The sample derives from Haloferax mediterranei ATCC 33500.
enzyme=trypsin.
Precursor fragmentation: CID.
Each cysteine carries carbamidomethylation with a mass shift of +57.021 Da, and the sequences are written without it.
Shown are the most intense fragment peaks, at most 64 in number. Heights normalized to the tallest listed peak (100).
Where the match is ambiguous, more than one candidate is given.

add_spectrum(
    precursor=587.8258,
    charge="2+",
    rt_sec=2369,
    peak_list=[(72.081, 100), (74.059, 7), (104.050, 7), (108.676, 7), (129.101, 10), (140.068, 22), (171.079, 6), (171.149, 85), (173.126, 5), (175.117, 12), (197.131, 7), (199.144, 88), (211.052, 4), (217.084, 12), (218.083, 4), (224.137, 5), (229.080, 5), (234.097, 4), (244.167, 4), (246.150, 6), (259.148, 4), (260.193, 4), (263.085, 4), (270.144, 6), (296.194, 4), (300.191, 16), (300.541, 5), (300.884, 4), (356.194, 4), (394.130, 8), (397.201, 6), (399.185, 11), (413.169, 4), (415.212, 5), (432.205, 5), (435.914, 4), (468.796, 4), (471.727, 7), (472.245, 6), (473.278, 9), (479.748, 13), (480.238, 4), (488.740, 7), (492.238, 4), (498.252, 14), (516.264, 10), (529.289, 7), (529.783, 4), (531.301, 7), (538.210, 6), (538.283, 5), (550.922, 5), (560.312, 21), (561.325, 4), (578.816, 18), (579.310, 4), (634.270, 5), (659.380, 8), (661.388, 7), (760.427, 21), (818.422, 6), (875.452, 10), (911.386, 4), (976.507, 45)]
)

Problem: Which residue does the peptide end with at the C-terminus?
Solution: Arginine (R)

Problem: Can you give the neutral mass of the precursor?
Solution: Take the m/z, subtract 1.00728, multiply what remains by 2, and you get 1173.637 Da.

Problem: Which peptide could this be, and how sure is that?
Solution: VVTDTVSNIAR, very strong, 99%

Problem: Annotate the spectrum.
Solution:
m/z 175.117: y1
m/z 246.150: y2
m/z 473.278: y4
m/z 560.312: y5
m/z 659.380: y6
m/z 760.427: y7
m/z 875.452: y8
m/z 976.507: y9
m/z 538.283: y10^2+
m/z 199.144: b2
m/z 300.191: b3
m/z 415.212: b4
m/z 516.264: b5
m/z 479.748: y9-H2O^2+
m/z 480.238: y9-NH3^2+
m/z 529.289: y10-H2O^2+
m/z 529.783: y10-NH3^2+
m/z 397.201: b4-H2O
m/z 498.252: b5-H2O
m/z 171.149: a2
m/z 578.816: precursor-H2O^2+
m/z 579.310: precursor-NH3^2+
m/z 72.081: imm. V
m/z 74.059: imm. T

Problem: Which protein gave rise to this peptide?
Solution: Stress response protein-like protein (usp, I3R5S2), residues 69 to 79.